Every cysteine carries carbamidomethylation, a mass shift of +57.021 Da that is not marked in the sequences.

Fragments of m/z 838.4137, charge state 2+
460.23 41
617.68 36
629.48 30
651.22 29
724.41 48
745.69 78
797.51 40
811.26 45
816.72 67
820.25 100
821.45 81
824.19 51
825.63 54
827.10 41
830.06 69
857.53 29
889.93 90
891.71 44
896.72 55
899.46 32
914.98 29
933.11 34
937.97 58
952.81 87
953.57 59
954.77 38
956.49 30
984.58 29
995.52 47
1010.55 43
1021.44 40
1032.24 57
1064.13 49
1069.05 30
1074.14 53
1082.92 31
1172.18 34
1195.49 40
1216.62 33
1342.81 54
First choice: VSFFNELDTYAEIK
Match probability: 0.90
Modified residues: none
Calculated monoisotopic mass: 1674.8141 Da
Error: -0.7 ppm
Cleavages seen: 5 of 13
Source protein: UDP-glucose 6-dehydrogenase (B2M23_07255, A0AAC9QTH5)
Organism: Eubacterium limosum
Measured neutral mass: 1674.813 Da
What each peak is: {"y4": 460.23, "y6 or b6": 724.41, "y12^2": 745.69, "y8": 952.81, "y10": 1195.49, "b10": 1216.62, "y11": 1342.81}

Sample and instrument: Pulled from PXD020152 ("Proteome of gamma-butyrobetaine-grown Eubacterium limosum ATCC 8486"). Taxon: Eubacterium limosum. The sample: strain: ATCC 8486; genome: CP019962.1; material: cells; treatment: gamma-butyrobetaine as growth substrate; dose: 50 mM; medium: defined anaerobic low salt medium. Cleaved with trypsin. Instrument of acquisition: Orbitrap Fusion. MS2 resolution: low (0.5 m/z tolerance).